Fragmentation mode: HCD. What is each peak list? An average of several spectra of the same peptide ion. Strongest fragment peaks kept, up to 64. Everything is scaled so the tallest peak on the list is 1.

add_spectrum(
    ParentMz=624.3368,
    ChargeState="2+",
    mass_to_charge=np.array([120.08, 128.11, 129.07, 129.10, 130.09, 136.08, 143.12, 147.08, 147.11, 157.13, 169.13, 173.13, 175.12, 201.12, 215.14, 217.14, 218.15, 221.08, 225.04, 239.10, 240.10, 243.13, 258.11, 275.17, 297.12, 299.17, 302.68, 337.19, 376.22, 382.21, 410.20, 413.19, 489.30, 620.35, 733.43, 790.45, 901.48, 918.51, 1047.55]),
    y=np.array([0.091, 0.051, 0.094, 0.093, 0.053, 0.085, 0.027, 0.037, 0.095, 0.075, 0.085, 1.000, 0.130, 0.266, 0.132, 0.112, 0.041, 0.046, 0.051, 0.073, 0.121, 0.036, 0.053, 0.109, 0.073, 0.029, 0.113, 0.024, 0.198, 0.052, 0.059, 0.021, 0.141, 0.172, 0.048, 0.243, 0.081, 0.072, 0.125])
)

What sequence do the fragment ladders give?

From precursor m/z 624.3368 and charge 2+, the neutral mass comes to 1246.659 Da.

y fragments, read from the C-terminus, starting with one water and one proton (19.018):
y1 147.11: +128.09 = K
y2 218.15: +71.04 = A
y3 275.17: +57.02 = G
y4 376.22: +101.05 = T
y5 489.30: +113.08 = L/I
y6 620.35: +131.05 = M
y7 733.43: +113.08 = L/I
y8 790.45: +57.02 = G
y9 918.51: +128.06 = Q
y10 1047.55: +129.04 = E
Delta (MH+ - last y): 200.12 = a gap, perhaps L/I + S, or T + V

From these steps alone: <200.12>EQGLMLTGAK. L is written for L/I.

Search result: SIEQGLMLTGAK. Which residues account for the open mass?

SI accounts for the 200.12 gap (calc. 200.116).
Its calculated mass is 1246.659 Da, and the precursor gives 1246.659.

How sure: confident, 99%
Ion assignments:
mz,ion
173.13,a2
201.12,b2
790.45,y8
376.22,y4
620.35,y6
489.30,y5
215.14,internal LT
1047.55,y10
240.10,internal EQ-H2O
275.17,y3
147.11,y1
129.07,internal GA
129.10,y1-H2O
901.48,y9-NH3
918.51,y9
130.09,y1-NH3
258.11,internal EQ
733.43,y7
218.15,y2
243.13,internal IE
299.17,internal QGL